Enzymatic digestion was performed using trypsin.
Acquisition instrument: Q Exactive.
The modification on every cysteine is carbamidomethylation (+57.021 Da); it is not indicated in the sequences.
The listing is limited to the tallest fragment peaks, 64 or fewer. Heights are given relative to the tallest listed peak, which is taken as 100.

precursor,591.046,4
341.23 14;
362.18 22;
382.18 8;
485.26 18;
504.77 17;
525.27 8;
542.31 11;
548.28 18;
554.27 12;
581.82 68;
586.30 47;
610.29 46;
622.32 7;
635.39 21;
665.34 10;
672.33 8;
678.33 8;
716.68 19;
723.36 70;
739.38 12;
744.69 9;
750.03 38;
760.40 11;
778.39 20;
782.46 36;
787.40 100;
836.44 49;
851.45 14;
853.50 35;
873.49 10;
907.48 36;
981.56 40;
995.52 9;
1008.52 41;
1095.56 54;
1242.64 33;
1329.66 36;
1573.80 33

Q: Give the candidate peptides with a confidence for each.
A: ITNTDDKPFSFSTALHTYFR
Estimated confidence: almost certain

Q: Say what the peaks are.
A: 362.18 (y5++), 485.26 (y3), 504.77 (y8++), 525.27 (y13+++), 548.28 (y9++), 586.30 (y4), 665.34 (y11++), 678.33 (y17+++), 723.36 (y5), 750.03 (y19+++), 778.39 (y13-H2O++), 787.40 (y13++), 836.44 (y6), 851.45 (y14++), 907.48 (y7), 1008.52 (y8), 1095.56 (y9), 1242.64 (y10), 1329.66 (y11), 1573.80 (y13)

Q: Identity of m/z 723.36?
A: The ion y5 gives the peak at m/z 723.36; it corresponds to the last 5 residues (HTYFR), charge 1+.

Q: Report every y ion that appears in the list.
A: y3, y4, y5, y6, y7, y8, y9, y10, y11, y13, y14, y17 and y19.